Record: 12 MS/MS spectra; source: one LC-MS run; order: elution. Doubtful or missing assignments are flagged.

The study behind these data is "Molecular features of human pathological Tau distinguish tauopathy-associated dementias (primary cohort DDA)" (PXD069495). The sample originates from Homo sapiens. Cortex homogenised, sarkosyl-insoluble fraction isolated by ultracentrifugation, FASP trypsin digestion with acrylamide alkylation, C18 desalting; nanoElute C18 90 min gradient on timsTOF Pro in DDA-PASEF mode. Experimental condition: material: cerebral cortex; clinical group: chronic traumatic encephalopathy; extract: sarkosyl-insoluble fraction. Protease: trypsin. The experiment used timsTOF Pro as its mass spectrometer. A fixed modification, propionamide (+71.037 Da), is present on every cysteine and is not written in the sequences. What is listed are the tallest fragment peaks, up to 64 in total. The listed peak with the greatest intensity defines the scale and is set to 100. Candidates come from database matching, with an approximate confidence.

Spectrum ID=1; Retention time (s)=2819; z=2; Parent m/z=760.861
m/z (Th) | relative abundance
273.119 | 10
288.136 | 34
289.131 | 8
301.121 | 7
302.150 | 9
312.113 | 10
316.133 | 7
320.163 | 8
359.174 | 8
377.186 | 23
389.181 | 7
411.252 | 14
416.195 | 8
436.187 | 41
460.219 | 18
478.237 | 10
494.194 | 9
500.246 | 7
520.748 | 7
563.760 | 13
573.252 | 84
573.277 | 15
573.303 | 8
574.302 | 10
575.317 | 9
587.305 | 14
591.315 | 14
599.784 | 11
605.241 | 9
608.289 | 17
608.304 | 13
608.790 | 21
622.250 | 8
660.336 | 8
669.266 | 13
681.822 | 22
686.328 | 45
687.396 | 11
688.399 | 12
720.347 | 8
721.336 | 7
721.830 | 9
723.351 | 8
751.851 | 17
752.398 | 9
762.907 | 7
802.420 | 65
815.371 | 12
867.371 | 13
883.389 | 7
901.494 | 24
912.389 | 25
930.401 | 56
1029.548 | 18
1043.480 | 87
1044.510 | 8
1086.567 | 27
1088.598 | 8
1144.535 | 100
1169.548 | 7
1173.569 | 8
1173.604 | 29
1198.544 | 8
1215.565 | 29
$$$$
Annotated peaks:
  436.187 y3
  573.252 y4
  686.328 y5
  815.371 y6
  930.401 y7
  1043.480 y8
  1144.535 y9
  1215.565 y10
  608.289 y10++
  681.822 y11++
  377.186 b4
  478.237 b5
  591.315 b6
  912.389 y7-H2O
  563.760 y9-H2O++
  1198.544 y10-NH3
  599.784 y10-NH3++
  723.351 y12-H2O++
  288.136 b3-H2O
  359.174 b4-H2O
  460.219 b5-H2O
  573.303 b6-H2O
  751.851 precursor-H2O++
  302.150 internal TFA-H2O
  312.113 internal HC
  320.163 internal TFA
  608.790 y10++ iso1
Call: GTFATLS(fo)ELHCDK, 90%
Mods: formylation on S7 | Elemental formula: C65H101N17O23S | Protein's organism: Homo sapiens | Order not shown by the fragments: G1-T2, C11-K13

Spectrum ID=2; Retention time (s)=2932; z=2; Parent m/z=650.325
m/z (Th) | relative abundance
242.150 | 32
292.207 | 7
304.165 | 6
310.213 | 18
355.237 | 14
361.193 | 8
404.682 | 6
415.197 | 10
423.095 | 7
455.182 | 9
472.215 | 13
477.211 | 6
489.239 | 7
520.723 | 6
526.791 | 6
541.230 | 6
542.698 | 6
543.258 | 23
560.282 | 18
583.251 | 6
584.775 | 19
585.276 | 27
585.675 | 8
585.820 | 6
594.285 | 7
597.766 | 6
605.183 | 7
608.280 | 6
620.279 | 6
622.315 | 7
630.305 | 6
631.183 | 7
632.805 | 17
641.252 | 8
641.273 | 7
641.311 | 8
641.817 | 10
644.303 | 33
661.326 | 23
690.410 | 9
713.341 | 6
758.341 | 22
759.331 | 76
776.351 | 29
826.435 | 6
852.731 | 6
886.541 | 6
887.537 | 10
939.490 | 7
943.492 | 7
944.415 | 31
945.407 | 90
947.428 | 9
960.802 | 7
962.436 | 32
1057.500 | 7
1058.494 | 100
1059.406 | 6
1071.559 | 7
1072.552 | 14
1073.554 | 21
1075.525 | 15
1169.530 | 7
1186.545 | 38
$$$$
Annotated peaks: -
Call: none found

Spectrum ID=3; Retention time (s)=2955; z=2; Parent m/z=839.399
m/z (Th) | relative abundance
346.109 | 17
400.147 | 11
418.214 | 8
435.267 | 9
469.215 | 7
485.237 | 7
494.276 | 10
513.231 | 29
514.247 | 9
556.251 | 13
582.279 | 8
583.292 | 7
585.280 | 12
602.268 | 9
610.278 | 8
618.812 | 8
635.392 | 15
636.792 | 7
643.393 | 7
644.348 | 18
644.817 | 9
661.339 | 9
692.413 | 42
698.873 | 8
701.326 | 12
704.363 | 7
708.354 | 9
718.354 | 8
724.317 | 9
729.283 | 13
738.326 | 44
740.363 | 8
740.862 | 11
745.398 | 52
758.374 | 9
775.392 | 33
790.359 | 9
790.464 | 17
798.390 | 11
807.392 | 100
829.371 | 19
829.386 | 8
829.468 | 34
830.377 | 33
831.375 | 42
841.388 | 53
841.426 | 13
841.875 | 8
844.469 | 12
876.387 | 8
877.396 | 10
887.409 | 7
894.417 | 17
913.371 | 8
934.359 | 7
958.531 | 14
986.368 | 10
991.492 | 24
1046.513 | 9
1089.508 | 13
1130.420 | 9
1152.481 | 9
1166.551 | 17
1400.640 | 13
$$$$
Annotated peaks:
  435.267 y3
  635.392 y5
  692.413 y6
  829.468 y7
  346.109 b3
  986.368 b8
  1130.420 b10
  807.392 precursor-CH4SO++
  830.377 precursor-H2O++
Call: (fo)-GEMM(ox)DLQHGSLFLR, 35%

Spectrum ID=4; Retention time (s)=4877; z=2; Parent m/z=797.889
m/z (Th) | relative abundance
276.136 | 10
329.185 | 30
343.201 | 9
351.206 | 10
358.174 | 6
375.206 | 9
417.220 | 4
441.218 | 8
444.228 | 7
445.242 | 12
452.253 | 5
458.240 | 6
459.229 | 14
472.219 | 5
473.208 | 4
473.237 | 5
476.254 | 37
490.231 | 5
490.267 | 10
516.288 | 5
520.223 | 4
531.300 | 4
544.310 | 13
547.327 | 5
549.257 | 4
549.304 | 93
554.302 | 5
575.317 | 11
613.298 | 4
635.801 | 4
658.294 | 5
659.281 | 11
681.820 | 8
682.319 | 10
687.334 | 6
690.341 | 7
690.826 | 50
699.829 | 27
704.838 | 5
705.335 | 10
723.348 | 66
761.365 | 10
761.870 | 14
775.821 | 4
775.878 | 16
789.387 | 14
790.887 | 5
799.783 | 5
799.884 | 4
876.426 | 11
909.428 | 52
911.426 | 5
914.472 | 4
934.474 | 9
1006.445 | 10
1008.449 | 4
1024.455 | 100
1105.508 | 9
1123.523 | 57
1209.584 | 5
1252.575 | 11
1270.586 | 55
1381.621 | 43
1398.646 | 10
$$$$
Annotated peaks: -
Call: no reliable match

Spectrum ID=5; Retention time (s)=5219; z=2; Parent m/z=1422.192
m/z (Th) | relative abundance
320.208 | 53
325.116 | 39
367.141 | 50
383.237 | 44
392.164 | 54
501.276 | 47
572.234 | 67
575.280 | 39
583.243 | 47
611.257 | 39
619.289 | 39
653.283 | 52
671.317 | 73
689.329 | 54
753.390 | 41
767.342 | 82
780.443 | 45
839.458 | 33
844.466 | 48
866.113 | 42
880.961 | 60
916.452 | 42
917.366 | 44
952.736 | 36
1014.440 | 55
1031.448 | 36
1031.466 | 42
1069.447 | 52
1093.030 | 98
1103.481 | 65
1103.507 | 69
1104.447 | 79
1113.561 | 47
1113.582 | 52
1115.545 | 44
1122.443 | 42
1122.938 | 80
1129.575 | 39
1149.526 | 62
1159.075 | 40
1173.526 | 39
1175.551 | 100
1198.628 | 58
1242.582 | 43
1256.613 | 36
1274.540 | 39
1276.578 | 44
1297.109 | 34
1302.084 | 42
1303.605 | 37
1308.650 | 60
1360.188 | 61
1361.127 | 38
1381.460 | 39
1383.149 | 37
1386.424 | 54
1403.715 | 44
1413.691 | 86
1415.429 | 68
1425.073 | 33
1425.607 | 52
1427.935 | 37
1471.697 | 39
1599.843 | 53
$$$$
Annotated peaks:
  501.276 y4
  1031.466 y9
  1173.526 y11
  689.329 b7
  1014.440 y9-NH3
  671.317 b7-H2O
Call: NMITGTAPLDGCILVVAANDGPM(ox)PQTR picked at isotope +1, 30%

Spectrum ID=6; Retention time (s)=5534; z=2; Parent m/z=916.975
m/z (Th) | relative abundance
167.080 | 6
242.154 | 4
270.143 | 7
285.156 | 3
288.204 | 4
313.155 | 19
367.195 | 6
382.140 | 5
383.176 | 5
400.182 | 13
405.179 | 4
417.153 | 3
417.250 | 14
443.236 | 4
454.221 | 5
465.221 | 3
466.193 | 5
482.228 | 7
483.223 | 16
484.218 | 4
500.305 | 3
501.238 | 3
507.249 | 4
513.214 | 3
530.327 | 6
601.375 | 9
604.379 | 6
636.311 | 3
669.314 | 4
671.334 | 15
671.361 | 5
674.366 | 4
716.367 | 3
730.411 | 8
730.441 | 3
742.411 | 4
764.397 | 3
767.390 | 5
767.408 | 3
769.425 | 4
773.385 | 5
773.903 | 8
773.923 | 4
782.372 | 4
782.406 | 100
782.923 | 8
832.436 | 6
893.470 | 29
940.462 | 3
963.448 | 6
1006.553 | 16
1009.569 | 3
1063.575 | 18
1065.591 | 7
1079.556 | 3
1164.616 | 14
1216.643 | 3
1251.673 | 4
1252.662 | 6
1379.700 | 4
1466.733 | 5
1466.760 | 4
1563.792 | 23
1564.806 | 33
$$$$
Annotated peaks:
  288.204 y2
  417.250 y3
  530.327 y4
  601.375 y5
  730.411 y6
  893.470 y7
  1006.553 y8
  1063.575 y9
  1164.616 y10
  1251.673 y11
  1379.700 y13
  1466.760 y14
  1563.792 y15
  782.406 y15++
  270.143 b3
  367.195 b4
  454.221 b5
  669.314 b8
  940.462 b11
  773.385 y15-H2O++
  773.903 y15-NH3++
  242.154 a3
  400.182 internal PSGAS
  1564.806 y15 iso1
Call: (fo)-AAVPSGASTGIYEALELR, 85%
Mods: formylation on the N-terminus | Elemental formula: C80H129N21O28 | Order not shown by the fragments: A1-V3, G6-A7, L17-R18

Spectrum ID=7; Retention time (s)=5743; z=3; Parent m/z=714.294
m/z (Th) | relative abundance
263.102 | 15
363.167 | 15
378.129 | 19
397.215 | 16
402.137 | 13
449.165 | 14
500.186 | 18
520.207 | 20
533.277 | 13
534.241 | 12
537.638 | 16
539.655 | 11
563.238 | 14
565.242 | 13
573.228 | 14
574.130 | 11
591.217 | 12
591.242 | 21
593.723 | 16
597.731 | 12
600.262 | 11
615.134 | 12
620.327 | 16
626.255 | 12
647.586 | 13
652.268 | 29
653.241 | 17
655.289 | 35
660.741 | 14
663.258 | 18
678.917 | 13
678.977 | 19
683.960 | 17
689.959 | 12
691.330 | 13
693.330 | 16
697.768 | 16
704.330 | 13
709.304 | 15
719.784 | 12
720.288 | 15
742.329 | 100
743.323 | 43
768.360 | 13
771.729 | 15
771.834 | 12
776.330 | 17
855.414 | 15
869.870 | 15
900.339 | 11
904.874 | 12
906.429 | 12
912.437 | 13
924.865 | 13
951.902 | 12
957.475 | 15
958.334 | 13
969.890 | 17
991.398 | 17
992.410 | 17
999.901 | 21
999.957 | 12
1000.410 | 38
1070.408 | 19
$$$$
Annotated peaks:
  397.215 y3
  655.289 y5
  742.329 y6
  855.414 y7
  999.901 y17++
  520.207 b5
  591.242 b6
  704.330 b7
  1070.408 b10
  991.398 y17-NH3++
  573.228 b6-H2O
  378.129 internal FDD
  1000.410 y17++ iso1
Call: AAFDDAIAELDTLSEESYK plus an iron(III) ion in place of three protons (+52.911 Da), site not determined, 90%
Protein's organism: Homo sapiens

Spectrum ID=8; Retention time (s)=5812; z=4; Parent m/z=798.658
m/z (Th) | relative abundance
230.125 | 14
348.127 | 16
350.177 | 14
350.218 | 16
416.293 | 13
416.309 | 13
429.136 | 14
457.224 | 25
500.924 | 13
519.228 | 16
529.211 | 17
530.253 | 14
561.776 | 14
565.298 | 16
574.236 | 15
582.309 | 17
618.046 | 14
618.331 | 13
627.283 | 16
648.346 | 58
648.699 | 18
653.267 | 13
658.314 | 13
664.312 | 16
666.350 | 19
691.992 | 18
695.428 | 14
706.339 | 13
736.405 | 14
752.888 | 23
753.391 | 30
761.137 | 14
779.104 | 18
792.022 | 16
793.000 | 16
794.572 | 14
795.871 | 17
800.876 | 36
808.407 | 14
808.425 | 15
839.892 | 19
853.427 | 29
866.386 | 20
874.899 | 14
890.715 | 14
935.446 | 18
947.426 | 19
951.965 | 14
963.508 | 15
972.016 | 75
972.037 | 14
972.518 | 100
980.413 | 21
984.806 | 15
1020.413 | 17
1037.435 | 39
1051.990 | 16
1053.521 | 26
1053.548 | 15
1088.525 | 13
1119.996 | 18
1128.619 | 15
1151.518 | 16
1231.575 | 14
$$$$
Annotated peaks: -
Call: no confident match

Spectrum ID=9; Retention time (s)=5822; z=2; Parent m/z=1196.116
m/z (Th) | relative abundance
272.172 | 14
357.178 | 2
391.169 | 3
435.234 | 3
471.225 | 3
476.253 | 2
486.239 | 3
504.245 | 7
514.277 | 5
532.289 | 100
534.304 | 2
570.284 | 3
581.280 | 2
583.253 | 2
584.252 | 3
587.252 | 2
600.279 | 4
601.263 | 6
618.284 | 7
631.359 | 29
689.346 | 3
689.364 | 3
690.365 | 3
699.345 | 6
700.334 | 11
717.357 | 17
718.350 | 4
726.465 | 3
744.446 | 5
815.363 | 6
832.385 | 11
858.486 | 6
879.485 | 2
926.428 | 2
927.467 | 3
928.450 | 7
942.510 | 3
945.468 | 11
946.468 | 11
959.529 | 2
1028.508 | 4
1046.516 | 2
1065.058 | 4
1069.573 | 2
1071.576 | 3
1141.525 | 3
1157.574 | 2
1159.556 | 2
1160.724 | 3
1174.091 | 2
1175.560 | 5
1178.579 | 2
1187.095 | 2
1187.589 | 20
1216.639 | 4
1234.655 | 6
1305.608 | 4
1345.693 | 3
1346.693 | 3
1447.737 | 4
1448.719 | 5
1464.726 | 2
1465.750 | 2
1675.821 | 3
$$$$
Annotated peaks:
  272.172 y2
  435.234 y3
  532.289 y4
  631.359 y5
  744.446 y6
  858.486 y7
  959.529 y8
  1234.655 y10
  1345.693 y11
  1065.058 y19++
  504.245 b5
  618.284 b6
  717.357 b7
  832.385 b8
  945.468 b9
  1046.516 b10
  514.277 y4-H2O
  942.510 y8-NH3
  1069.573 y9-H2O
  1216.639 y10-H2O
  486.239 b5-H2O
  600.279 b6-H2O
  601.263 b6-NH3
  699.345 b7-H2O
  700.334 b7-NH3
  815.363 b8-NH3
  927.467 b9-H2O
  928.450 b9-NH3
  1028.508 b10-H2O
  476.253 a5
  689.364 a7
  1187.095 precursor-H2O++
  1187.589 precursor-NH3++
  357.178 internal DGAL
  946.468 b9 iso1
  1346.693 y11 iso1
Call: FDGALNVDLTE(-h2o)FQTNLVPYPR, 70%; alternatively FDGALNVDLT(-h2o)EFQTNLVPYPR, 5%; alternatively FDGALNVDLTEFQT(-h2o)NLVPYPR, 5%
Too few site-determining ions to place the modification firmly.

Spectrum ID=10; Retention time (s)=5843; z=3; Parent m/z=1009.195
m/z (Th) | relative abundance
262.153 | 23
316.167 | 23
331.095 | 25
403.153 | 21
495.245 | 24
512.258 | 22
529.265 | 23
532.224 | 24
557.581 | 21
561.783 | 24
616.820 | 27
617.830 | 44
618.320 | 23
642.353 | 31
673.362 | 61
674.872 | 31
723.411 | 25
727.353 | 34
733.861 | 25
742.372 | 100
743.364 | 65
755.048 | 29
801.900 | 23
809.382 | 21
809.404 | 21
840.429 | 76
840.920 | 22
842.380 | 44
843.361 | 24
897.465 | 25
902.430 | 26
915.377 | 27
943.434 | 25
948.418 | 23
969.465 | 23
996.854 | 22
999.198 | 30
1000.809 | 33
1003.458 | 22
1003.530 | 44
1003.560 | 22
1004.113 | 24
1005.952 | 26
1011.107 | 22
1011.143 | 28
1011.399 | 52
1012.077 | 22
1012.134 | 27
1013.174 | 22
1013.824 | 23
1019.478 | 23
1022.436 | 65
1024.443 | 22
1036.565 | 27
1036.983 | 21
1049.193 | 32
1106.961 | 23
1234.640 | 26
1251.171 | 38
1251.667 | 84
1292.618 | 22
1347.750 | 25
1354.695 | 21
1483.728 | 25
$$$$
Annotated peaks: -
Call: no reliable match

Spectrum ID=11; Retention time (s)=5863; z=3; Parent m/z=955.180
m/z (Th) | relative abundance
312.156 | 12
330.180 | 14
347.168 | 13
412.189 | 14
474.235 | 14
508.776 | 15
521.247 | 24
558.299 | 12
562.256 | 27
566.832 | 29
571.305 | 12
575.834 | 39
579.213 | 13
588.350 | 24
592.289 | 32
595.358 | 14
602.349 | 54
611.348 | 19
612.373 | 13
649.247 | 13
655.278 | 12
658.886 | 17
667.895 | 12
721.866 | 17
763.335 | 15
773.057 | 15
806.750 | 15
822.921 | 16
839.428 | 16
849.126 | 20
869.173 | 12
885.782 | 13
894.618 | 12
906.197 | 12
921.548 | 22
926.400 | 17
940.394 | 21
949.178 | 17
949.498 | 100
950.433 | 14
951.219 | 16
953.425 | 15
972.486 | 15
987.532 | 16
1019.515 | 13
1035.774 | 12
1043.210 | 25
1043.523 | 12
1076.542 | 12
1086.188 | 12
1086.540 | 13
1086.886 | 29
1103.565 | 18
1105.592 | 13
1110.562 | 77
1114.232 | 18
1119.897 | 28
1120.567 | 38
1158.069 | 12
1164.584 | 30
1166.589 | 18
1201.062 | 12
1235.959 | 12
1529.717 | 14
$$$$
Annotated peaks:
  987.532 y9
  721.866 y13++
  1529.717 y14
  595.358 b5
  921.548 b8
  575.834 b10++
  611.348 b11++
  667.895 b12++
  566.832 b10-H2O++
  602.349 b11-H2O++
  658.886 b12-H2O++
  1043.523 b19-NH3++
  949.178 precursor-H2O+++
  949.498 precursor-NH3+++
Call: RPLIDQVVQTALSET(-h2o)QDPEEVSVTVK, 10%; alternatively RPLIDQVVQTALS(-h2o)ETQDPEEVSVTVK, 10%; alternatively RPLIDQVVQTALSETQD(-h2o)PEEVSVTVK, 5%; alternatively RPLIDQVVQTALSE(-h2o)TQDPEEVSVTVK, 5%
Too few site-determining ions to place the modification firmly.

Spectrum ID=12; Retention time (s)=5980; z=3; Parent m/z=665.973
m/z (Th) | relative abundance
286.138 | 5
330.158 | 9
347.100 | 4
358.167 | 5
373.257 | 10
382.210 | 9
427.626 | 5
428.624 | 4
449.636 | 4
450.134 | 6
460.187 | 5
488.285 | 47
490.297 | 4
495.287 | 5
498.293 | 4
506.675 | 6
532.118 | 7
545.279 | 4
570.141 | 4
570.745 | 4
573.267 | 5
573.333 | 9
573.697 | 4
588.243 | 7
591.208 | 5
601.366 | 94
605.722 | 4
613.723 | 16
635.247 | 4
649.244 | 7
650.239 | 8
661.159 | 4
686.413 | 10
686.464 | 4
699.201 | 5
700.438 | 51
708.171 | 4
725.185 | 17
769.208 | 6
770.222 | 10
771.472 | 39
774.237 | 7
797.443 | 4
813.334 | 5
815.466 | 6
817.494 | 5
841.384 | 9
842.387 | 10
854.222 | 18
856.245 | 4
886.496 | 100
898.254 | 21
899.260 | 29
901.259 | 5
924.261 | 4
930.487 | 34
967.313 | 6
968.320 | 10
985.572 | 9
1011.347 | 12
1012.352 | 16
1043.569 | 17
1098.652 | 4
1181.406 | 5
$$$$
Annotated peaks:
  373.257 y3
  488.285 y4
  601.366 y5
  700.438 y6
  771.472 y7
  886.496 y8
  985.572 y9
  1098.652 y10
  588.243 b5
  898.254 b8
  449.636 b8++
  1011.347 b9
  330.158 a3
Call: GHYTEGAELVDAVLDVVR plus an iron(III) ion in place of three protons (+52.911 Da), site not determined, 90%